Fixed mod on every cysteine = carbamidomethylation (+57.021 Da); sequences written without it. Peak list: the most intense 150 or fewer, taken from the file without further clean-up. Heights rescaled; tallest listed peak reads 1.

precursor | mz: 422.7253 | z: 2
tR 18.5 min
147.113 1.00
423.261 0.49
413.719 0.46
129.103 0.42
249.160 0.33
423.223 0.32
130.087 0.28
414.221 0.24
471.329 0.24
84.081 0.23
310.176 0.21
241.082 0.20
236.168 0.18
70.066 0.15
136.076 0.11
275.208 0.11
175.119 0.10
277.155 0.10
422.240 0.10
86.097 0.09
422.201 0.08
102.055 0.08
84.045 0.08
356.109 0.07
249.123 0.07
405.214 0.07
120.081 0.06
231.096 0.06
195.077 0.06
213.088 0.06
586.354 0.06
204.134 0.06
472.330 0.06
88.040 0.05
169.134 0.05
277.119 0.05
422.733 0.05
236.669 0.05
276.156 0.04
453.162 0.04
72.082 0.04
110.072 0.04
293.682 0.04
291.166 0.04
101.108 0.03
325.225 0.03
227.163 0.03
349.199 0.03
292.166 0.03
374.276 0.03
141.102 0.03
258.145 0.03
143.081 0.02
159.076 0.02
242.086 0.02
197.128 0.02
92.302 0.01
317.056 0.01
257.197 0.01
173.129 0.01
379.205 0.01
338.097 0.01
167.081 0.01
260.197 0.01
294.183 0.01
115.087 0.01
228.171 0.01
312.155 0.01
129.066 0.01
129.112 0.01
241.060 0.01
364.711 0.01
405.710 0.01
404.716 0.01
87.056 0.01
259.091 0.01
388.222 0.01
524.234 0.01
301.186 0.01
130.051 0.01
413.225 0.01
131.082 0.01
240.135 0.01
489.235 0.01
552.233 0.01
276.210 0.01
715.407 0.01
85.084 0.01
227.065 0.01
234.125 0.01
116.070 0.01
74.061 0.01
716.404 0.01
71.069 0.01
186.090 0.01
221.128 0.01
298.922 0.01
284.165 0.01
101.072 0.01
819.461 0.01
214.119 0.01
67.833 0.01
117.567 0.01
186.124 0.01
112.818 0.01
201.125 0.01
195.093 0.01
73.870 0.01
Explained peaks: 70.066 Imm-P | 71.069 Imm-P iso1 | 72.082 Imm-V | 84.045 Imm-E-18 | 84.081 Imm-K-17 | 85.084 Imm-K-17 iso1 | 88.040 Imm-D | 101.108 Imm-K | 102.055 a1 | 129.103 y1-18 | 130.087 y1-17 | 147.113 y1 | 169.134 PV-28 internal | 197.128 PV internal | 213.088 DP internal | 228.171 VK internal | 231.096 a2 | 236.168 y4^2+ | 236.669 y4^2+ iso1 | 241.082 b2-18 | 242.086 b2-18 iso1 | 257.197 y2-18 | 259.091 b2 | 275.208 y2 | 276.210 y2 iso1 | 293.682 y5^2+ | 294.183 y5^2+ iso1 | 312.155 DPV internal | 325.225 PVK internal | 349.199 y6-18^2+ | 356.109 b3-18 | 374.276 y3 | 413.719 precursor-18^2+ | 414.221 precursor-18^2+ iso1 | 453.162 b4-18 | 471.329 y4 | 472.330 y4 iso1 | 552.233 b5-18 | 586.354 y5
Best candidate: EEDPVKK
Estimated confidence: almost certain, 99%
Not ruled out: nothing close
PTMs: none | Molecular formula: C36H61N9O14 | Calculated mass: 843.4338 Da | Mass error: +2.7 ppm | Neutral mass: 843.436 Da | Order not shown by the fragments: none

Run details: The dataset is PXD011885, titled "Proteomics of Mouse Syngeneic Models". Organism(s): Mus musculus. Recorded for this sample: strain: MC38; tumor type: colorectal cancer; extract: membrane-enriched fraction. Peptides were generated by digestion with trypsin. For these measurements the instrument was Q Exactive and fragmentation was done by HCD.